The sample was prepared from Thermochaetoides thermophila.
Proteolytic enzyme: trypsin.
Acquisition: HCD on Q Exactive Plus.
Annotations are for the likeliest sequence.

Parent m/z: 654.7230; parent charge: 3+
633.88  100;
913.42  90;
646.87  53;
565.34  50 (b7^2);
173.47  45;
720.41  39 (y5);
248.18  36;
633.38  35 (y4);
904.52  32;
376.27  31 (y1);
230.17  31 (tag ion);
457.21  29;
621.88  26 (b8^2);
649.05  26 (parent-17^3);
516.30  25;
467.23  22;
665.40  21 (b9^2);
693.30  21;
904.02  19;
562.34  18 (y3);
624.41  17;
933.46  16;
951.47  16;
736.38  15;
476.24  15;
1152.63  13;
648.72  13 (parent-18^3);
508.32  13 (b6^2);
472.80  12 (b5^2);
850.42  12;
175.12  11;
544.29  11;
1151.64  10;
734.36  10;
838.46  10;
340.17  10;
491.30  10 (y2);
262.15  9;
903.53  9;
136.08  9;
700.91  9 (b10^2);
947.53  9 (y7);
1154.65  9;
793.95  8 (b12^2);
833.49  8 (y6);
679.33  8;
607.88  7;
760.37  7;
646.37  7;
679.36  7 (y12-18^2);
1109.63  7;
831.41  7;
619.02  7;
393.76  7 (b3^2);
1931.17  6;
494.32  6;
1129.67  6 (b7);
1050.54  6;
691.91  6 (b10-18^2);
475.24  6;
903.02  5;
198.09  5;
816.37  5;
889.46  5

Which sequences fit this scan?
(+229.16)-K(+229.16)AQASANLSAADK(+229.16) (99%)

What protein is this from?
Pseudouridine synthase-like protein (CTHT_0070710, G0SFG3, Chaetomium thermophilum), residues 649 to 661.

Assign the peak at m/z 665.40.
That's b9^2 at m/z 665.40, in other words the first 9 residues (KAQASANLS), charge 2+.

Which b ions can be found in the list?
b3, b5, b6, b7, b8, b9, b10 and b12.

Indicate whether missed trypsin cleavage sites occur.
Missed cleavages: 1; C-terminal to K1.